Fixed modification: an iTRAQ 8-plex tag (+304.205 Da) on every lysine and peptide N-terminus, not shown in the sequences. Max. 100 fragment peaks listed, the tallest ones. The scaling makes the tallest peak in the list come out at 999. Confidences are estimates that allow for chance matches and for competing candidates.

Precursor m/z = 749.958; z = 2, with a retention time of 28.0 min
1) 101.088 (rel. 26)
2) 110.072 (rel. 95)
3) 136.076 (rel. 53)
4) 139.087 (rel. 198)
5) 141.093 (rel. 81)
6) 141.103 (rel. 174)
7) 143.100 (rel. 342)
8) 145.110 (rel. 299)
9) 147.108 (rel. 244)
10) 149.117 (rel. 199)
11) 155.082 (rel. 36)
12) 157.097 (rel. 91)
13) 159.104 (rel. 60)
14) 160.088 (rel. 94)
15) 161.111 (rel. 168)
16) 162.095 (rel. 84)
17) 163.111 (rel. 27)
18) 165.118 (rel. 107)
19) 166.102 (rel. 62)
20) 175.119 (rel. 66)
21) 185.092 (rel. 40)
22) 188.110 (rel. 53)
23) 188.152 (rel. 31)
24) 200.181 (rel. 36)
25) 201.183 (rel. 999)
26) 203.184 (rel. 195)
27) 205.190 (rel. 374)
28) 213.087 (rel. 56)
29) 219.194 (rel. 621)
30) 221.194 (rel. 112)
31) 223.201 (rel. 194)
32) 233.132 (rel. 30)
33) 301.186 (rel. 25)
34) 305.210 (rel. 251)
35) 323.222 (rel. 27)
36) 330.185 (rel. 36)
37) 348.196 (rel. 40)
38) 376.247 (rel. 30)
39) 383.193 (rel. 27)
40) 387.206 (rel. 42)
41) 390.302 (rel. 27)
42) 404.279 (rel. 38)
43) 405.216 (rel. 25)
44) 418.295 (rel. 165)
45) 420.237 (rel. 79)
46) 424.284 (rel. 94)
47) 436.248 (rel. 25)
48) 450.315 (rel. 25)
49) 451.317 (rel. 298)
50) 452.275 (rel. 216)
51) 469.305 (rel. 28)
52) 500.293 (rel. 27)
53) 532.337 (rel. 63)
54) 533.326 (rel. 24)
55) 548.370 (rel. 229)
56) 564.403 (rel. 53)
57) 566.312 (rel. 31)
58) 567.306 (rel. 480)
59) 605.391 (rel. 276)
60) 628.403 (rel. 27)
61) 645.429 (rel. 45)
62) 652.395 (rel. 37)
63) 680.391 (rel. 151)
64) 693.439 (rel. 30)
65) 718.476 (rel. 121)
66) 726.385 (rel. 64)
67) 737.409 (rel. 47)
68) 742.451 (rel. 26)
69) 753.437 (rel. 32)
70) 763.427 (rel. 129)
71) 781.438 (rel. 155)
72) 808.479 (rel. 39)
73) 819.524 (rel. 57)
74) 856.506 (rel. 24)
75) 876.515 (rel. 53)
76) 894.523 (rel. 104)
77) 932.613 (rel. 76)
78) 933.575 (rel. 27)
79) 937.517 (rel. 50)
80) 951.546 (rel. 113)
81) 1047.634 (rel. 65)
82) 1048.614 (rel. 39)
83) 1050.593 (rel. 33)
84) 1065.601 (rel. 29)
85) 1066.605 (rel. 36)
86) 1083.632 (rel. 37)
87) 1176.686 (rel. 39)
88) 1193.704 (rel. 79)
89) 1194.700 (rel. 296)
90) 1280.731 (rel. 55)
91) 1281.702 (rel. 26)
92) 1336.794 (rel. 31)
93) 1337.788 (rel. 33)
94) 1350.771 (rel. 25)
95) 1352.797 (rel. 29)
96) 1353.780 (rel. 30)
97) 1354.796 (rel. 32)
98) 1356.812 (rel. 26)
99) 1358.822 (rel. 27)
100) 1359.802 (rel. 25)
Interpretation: FDLTLGPK
Probability: 99%
Elemental formula: C56[13C]14H115N15[15N]2O18
Intensity explained: 26%
Cleavages seen: 7 of 7
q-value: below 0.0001
Ions assigned: 567.306 is b2 | 451.317 is y1 | 605.391 is y3 | 305.210 is intact tag | 548.370 is y2 | 781.438 is b4 | 680.391 is b3 | 763.427 is b4-H2O | 718.476 is y4 | 951.546 is b6 | 894.523 is b5 | 424.284 is a1 | 932.613 is y6 | 1047.634 is y7 | 819.524 is y5 | 876.515 is b5-H2O | 652.395 is a3

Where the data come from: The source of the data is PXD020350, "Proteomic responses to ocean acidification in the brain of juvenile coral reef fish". Sample: Acanthochromis polyacanthus. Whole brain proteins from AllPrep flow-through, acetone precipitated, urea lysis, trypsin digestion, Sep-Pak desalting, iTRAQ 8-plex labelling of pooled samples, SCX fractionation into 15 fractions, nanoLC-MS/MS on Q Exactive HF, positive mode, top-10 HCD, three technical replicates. Sample conditions: material: whole brain; time: juvenile, 5 weeks old; extract: protein, tryptic peptides, SCX fractionated; mixed channels: control and elevated CO2 (short-term, long-term, inter-generational) for sensitive and tolerant parental phenotypes. Enzyme: trypsin. MS/MS acquired on Q Exactive HF.